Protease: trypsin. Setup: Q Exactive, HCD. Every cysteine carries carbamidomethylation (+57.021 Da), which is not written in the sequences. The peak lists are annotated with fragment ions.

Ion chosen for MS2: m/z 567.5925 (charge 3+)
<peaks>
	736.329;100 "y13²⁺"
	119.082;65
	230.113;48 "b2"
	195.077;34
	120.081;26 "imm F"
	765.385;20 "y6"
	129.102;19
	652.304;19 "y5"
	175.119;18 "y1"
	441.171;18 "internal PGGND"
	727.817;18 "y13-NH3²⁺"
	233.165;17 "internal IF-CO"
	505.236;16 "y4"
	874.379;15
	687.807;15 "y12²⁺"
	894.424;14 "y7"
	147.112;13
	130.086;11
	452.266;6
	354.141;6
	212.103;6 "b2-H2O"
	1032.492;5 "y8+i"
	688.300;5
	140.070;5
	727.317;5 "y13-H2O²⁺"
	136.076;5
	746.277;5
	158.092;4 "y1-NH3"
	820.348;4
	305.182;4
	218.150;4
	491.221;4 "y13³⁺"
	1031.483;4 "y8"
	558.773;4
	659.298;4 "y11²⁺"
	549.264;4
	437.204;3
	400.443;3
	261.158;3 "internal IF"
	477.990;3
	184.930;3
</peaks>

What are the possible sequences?
TQPGGNDHEIFNSER
Confidence in the match: 99%